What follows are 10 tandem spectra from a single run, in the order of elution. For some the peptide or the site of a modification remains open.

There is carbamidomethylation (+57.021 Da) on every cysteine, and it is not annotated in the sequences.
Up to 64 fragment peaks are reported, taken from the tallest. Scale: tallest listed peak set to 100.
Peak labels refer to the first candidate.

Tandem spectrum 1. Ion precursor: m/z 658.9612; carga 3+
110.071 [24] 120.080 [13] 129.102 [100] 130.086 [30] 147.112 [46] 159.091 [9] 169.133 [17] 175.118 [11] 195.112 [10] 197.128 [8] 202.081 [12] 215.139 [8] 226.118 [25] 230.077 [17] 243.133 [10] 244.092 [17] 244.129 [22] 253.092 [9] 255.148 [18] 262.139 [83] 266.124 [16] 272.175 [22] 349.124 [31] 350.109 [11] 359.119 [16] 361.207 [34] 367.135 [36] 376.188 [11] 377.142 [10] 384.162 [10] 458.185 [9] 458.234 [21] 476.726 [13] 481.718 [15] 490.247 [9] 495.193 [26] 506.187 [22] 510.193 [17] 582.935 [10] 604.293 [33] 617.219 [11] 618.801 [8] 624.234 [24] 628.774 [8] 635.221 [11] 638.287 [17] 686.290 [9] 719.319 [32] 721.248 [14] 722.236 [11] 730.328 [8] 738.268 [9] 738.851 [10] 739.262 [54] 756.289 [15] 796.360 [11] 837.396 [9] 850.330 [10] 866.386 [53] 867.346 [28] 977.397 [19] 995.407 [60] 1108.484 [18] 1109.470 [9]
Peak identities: 147.112 (y1), 262.139 (y2), 361.207 (y3), 490.247 (y4), 604.293 (y5), 719.319 (y6), 866.386 (y7), 618.801 (y10^2+), 230.077 (b2), 367.135 (b3), 495.193 (b4), 624.234 (b5), 739.262 (b6), 1109.470 (b9), 628.774 (b10^2+), 686.290 (b11^2+), 129.102 (y1-H2O), 130.086 (y1-NH3), 244.129 (y2-H2O), 796.360 (y13-NH3^2+), 349.124 (b3-H2O), 350.109 (b3-NH3), 721.248 (b6-H2O), 722.236 (b6-NH3), 850.330 (b7-NH3), 481.718 (b8-H2O^2+), 202.081 (a2), 215.139 (int. IE-CO), 243.133 (int. IE), 244.092 (int. NE), 253.092 (int. N(+0.98)H), 266.124 (int. HQ), 359.119 (int. DNE), 377.142 (int. FDN), 458.185 (int. DNEV), 506.187 (int. EFDN), 510.193 (int. N(+0.98)HQE), 110.071 (immonium H), 120.080 (immonium F)
Peptide: NN(+0.98)HQEDKIEFDNEVDK - 0.55 or N(+0.98)NHQEDKIEFDNEVDK - 0.45
The peaks do not settle the modification site.

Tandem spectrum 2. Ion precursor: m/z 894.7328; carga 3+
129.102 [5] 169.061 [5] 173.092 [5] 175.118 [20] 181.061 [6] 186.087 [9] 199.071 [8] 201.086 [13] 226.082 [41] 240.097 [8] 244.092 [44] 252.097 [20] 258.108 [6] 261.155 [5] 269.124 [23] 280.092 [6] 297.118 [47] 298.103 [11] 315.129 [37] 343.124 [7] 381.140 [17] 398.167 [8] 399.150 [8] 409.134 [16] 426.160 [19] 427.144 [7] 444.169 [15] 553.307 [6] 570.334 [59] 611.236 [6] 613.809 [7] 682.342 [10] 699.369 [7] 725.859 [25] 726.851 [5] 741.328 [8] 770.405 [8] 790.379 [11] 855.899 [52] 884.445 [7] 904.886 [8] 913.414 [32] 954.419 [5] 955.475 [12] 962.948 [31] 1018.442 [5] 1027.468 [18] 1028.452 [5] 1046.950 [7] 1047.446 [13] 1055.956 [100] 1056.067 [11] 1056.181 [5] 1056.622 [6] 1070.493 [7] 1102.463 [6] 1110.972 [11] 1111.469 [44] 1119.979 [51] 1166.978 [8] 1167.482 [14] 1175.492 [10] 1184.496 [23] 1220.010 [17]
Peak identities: 175.118 (y1), 570.334 (y5), 699.369 (y6), 770.405 (y7), 613.809 (y11^2+), 682.342 (y12^2+), 725.859 (y13^2+), 790.379 (y14^2+), 855.899 (y15^2+), 913.414 (y16^2+), 962.948 (y17^2+), 1027.468 (y18^2+), 244.092 (b2), 315.129 (b3), 444.169 (b4), 553.307 (y5-NH3), 226.082 (b2-H2O), 297.118 (b3-H2O), 298.103 (b3-NH3), 426.160 (b4-H2O), 427.144 (b4-NH3), 611.236 (b6-H2O), 173.092 (int. AE-CO), 186.087 (int. NA), 201.086 (int. AE), 240.097 (int. EQ-H2O), 258.108 (int. EQ)
Peptide: ENAEQGEVDMESHRN(+0.98)ANAEPAVQR - 0.90 or ENAEQGEVDMESHRNAN(+0.98)AEPAVQR - 0.10
The peaks do not settle the modification site.
Precursor mass error: +1.1 ppm; Residues whose order the peaks leave open: E1-N2, Q5-G6, R14-N17, P20-Q23

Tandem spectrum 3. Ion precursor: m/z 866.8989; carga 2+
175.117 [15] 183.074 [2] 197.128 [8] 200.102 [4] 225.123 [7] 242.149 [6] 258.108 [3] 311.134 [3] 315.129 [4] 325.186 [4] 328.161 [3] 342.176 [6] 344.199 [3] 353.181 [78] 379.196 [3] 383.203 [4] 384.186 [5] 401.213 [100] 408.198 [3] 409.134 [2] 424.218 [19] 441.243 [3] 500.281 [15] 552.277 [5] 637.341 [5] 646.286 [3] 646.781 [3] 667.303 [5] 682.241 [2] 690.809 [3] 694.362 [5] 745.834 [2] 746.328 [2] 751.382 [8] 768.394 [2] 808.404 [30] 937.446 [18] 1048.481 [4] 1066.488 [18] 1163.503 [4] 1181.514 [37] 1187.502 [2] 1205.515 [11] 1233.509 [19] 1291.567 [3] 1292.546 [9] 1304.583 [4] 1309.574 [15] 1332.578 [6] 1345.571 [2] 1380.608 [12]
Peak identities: 175.117 (y1), 401.213 (y3), 500.281 (y4), 637.341 (y5), 694.362 (y6), 751.382 (y7), 808.404 (y8), 937.446 (y9), 1066.488 (y10), 1181.514 (y11), 1309.574 (y12), 1380.608 (y13), 690.809 (y13^2+), 225.123 (b2), 353.181 (b3), 424.218 (b4), 552.277 (b5), 667.303 (b6), 1233.509 (b12), 1332.578 (b13), 383.203 (y3-H2O), 384.186 (y3-NH3), 1048.481 (y10-H2O), 1163.503 (y11-H2O), 1291.567 (y12-H2O), 1292.546 (y12-NH3), 646.286 (y12-H2O^2+), 646.781 (y12-NH3^2+), 745.834 (y14-H2O^2+), 746.328 (y14-NH3^2+), 197.128 (a2), 325.186 (a3), 1205.515 (a12), 1304.583 (a13), 200.102 (int. QA), 242.149 (int. LQ), 315.129 (int. AQD), 328.161 (int. QAQ), 441.243 (int. LQAQ)
Peptide: (-17.03)-QLQAQDEEGGGHVPER - 0.99
Precursor mass error: +1.2 ppm; Residues whose order the peaks leave open: Q1-L2, P14-E15

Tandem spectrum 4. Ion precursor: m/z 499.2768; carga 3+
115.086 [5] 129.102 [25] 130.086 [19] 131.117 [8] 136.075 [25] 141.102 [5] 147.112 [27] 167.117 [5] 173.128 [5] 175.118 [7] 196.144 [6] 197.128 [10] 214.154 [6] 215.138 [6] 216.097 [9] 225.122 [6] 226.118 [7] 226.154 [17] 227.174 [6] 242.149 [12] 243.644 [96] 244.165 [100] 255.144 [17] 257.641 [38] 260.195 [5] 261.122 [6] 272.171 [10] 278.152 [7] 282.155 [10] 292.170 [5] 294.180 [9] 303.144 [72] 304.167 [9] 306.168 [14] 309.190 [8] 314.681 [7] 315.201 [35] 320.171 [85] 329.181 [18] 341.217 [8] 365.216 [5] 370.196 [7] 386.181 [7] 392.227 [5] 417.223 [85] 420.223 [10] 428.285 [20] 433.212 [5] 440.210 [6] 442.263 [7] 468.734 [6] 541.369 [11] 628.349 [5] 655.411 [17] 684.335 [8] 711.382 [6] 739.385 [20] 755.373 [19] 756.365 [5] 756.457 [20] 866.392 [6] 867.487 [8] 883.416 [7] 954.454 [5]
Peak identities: 147.112 (y1), 244.165 (y2), 315.201 (y3), 428.285 (y4), 541.369 (y5), 655.411 (y6), 756.457 (y7), 320.171 (b2), 417.223 (b3), 257.641 (b4^2+), 306.168 (b5^2+), 739.385 (b6), 370.196 (b6^2+), 129.102 (y1-H2O), 130.086 (y1-NH3), 226.154 (y2-H2O), 867.487 (y8-NH3), 303.144 (b2-NH3), 468.734 (b8-H2O^2+), 216.097 (int. TN), 226.118 (int. PQ), 227.174 (int. LL), 329.181 (int. TNL), 341.217 (int. NLL), 420.223 (int. PPPQ), 442.263 (int. TNLL), 136.075 (immonium Y)
Peptide: YRPPPQTNLLAPK isolated at M+1 - 0.85
Residues whose order the peaks leave open: Y1-R2

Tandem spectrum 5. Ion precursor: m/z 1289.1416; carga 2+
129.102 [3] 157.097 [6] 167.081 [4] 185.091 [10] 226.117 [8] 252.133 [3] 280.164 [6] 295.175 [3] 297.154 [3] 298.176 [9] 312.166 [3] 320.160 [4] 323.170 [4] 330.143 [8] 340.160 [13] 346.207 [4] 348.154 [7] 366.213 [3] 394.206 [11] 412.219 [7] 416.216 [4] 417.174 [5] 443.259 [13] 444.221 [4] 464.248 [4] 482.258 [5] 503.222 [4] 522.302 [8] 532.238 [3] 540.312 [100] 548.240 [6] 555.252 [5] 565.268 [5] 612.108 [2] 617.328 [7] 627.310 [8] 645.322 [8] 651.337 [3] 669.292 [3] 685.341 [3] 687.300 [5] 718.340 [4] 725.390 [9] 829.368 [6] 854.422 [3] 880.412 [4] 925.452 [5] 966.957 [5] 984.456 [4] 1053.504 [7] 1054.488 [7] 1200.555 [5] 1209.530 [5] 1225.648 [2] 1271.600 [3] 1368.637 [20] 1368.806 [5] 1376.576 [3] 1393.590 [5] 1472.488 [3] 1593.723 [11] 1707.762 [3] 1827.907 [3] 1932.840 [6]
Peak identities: 346.207 (y4), 443.259 (y5), 540.312 (y6), 725.390 (y8), 185.091 (b2), 298.176 (b3), 482.258 (b5), 645.322 (b6), 129.102 (y1-H2O), 651.337 (y7-NH3), 167.081 (b2-H2O), 280.164 (b3-H2O), 464.248 (b5-H2O), 627.310 (b6-H2O), 157.097 (a2), 617.328 (a6), 226.117 (int. PQ), 252.133 (int. PPG), 297.154 (int. QPA), 323.170 (int. PQP), 330.143 (int. PSY-H2O), 340.160 (int. NPQ), 348.154 (int. PSY), 394.206 (int. PQPA), 444.221 (int. QPAF), 565.268 (int. PGANPQ)
Peptide: SPLPSYPGANPQPAFGAAEGQPPGAAK - 0.90
Precursor mass error: +1.0 ppm; Residues whose order the peaks leave open: S1-P2, P4-S5, P7-E19, G20-Q21, G24-K27

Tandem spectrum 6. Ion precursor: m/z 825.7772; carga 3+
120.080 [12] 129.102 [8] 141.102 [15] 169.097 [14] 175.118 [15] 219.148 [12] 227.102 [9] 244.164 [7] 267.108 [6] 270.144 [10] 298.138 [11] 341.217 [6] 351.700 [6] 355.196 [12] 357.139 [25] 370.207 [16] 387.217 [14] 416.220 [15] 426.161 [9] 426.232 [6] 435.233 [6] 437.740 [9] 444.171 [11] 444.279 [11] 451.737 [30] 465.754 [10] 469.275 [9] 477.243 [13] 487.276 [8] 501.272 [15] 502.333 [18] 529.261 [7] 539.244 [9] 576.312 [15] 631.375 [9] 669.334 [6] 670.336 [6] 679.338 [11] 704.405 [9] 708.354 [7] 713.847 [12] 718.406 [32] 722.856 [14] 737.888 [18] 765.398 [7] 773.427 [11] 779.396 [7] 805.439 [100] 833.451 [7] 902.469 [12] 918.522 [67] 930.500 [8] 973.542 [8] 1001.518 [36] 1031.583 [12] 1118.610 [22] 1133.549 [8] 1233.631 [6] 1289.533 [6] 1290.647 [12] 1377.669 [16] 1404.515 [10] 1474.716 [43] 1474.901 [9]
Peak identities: 175.118 (y1), 502.333 (y4), 631.375 (y5), 718.406 (y6), 805.439 (y7), 918.522 (y8), 737.888 (y14^2+), 169.097 (b2), 298.138 (b3), 426.232 (b4), 773.427 (b7), 387.217 (b7^2+), 902.469 (b8), 451.737 (b8^2+), 501.272 (b9^2+), 679.338 (b13^2+), 722.856 (b14^2+), 779.396 (b15^2+), 670.336 (b13-H2O^2+), 713.847 (b14-H2O^2+), 141.102 (a2), 270.144 (a3), 227.102 (int. PE), 267.108 (int. HE), 355.196 (int. PEK), 357.139 (int. PSGN(+0.98)), 444.171 (int. PSGN(+0.98)S), 477.243 (int. PLHE), 576.312 (int. PLHEV)
Peptide: APEKPLHEVPSGN(+0.98)SLLSSETILR - 0.99
Precursor mass error: +3.3 ppm; Residues whose order the peaks leave open: A1-P2, P5-H7, P10-N13, T20-L22

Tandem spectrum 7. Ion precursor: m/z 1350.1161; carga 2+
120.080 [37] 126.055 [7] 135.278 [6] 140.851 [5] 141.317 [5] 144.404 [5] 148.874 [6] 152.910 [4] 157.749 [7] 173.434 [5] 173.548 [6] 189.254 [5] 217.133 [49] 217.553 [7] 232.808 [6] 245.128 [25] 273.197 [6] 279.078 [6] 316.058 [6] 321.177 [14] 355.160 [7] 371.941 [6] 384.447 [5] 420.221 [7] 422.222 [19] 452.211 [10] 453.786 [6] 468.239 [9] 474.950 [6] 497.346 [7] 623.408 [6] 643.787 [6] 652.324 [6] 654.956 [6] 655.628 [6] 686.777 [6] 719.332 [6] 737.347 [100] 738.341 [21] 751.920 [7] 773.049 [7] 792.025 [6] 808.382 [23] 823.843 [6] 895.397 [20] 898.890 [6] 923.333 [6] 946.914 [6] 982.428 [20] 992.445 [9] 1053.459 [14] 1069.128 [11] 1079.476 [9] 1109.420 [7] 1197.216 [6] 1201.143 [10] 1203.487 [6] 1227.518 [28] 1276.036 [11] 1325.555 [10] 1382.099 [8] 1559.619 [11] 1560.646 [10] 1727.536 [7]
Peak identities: 321.177 (y3), 422.222 (y4), 737.347 (y7), 808.382 (y8), 245.128 (b2), 719.332 (y7-H2O), 217.133 (a2), 355.160 (int. PQE), 420.221 (int. PPPQ), 452.211 (int. PPQE), 652.324 (int. PPQELS), 120.080 (immonium F)
Peptide: FPPPQELSQDSFGSQASSAPSMTSSK isolated at M+1 - 0.35 or FPPPQELSQ(+0.98)DSFGSQASSAPSMTSSK - 0.10 or FPPPQ(+0.98)ELSQDSFGSQASSAPSMTSSK - 0.05 or FPPPQELSQDSFGSQ(+0.98)ASSAPSMTSSK - 0.05

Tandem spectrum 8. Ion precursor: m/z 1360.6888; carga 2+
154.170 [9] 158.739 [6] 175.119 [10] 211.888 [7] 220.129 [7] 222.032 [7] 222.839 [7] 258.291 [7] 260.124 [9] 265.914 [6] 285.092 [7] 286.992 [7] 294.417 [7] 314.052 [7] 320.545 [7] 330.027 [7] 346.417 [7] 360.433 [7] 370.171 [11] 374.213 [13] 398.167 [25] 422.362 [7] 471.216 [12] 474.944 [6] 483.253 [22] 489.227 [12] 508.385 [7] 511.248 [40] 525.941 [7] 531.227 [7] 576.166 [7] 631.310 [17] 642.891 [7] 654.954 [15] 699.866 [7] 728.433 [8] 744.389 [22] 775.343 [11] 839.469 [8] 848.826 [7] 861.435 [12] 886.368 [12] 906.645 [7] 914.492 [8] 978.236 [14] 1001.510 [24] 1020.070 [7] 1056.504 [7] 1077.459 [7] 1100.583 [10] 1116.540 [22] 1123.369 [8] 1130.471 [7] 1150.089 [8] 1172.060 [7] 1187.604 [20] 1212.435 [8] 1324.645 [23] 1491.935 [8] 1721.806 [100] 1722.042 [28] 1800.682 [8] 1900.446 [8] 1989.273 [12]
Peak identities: 175.119 (y1), 374.213 (y3), 631.310 (y5), 744.389 (y6), 914.492 (y8), 1100.583 (y10), 861.435 (y16^2+), 260.124 (b3), 489.227 (b5), 886.368 (b9), 1001.510 (y19-H2O^2+), 1172.060 (y22-NH3^2+), 471.216 (b5-H2O)
Peptide: TGTTQPN(+0.98)GQIPQATHSVSAVLQEAQR - 0.40 or TGTTQPNGQIPQATHSVSAVLQEAQR isolated at M+1 - 0.35 or TGTTQPNGQ(+0.98)IPQATHSVSAVLQEAQR - 0.10

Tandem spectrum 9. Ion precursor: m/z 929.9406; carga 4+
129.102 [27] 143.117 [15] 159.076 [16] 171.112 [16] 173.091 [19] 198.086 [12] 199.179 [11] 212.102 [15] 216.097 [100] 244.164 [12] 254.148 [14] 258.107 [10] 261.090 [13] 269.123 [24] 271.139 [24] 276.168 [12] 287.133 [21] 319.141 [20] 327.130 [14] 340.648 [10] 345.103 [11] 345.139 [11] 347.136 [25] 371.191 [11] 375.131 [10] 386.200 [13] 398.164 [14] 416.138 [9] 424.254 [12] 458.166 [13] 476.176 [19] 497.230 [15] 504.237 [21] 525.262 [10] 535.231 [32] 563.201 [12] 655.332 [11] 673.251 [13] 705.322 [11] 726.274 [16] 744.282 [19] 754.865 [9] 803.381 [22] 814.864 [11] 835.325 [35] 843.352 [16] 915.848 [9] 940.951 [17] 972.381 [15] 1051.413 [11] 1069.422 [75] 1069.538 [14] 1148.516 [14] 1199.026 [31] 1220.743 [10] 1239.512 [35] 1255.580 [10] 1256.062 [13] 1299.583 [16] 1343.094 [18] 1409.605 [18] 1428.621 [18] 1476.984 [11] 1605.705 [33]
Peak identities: 504.237 (y4), 835.325 (y7), 972.381 (y8), 535.231 (y9^2+), 705.322 (y13^2+), 754.865 (y14^2+), 803.381 (y15^2+), 1255.580 (y23^2+), 159.076 (b2), 216.097 (b3), 347.136 (b4), 476.176 (b5), 129.102 (y1-H2O), 198.086 (b3-H2O), 458.166 (b5-H2O), 673.251 (b8-H2O), 744.282 (b9-H2O), 843.352 (b10-H2O), 319.141 (a4), 254.148 (int. PVG), 287.133 (int. GGTA), 345.103 (int. DND), 345.139 (int. EGGT), 375.131 (int. GGME), 416.138 (int. ADND), 424.254 (int. PVGIG)
Peptide: TGGMEGGTAVATSSLTADNDFKPVGIGLPHSEN(+0.98)NQDK - 0.55

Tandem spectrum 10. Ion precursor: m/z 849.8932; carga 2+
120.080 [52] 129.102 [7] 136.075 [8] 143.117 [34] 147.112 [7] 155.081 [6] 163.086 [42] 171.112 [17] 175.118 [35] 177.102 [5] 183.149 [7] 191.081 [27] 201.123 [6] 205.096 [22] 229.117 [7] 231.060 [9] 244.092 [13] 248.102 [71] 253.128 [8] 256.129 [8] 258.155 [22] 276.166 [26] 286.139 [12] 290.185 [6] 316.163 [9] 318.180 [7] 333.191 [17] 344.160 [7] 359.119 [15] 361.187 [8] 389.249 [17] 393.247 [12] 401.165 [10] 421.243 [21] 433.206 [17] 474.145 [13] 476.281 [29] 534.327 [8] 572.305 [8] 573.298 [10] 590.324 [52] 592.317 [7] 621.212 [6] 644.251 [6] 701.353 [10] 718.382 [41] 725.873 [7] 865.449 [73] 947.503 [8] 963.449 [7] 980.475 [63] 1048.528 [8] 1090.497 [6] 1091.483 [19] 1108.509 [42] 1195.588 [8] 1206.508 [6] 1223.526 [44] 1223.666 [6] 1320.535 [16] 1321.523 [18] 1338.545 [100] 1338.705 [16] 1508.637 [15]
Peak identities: 175.118 (y1), 276.166 (y2), 389.249 (y3), 476.281 (y4), 590.324 (y5), 718.382 (y6), 865.449 (y7), 980.475 (y8), 191.081 (b1), 248.102 (b2), 361.187 (b3), 258.155 (y2-H2O), 573.298 (y5-NH3), 701.353 (y6-NH3), 963.449 (y8-NH3), 163.086 (a1), 333.191 (a3), 143.117 (int. GI-CO), 171.112 (int. GI), 201.123 (int. SL), 229.117 (int. ID), 231.060 (int. DD), 244.092 (int. DQ), 286.139 (int. GID), 359.119 (int. DDQ), 401.165 (int. GIDD), 474.145 (int. DDQD), 120.080 (immonium F)
Peptide: (+43.01)-FGIDDQDFQNSLTR - 0.99
Precursor mass error: +4.3 ppm; Residues whose order the peaks leave open: D4-Q6

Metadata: Biological source: Homo sapiens. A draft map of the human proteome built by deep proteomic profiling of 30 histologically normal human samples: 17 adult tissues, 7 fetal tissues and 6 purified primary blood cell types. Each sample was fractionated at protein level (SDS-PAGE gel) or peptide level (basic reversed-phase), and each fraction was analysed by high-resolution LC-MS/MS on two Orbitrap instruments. Sample conditions: clinical group: histologically normal; time: adult; material: CD8+ T cells; extract: basic reversed-phase peptide fractionation; method: basic reversed-phase fractionation, LTQ Orbitrap Elite; fraction: 12. Protein cleavage by trypsin. The fragments were produced by HCD.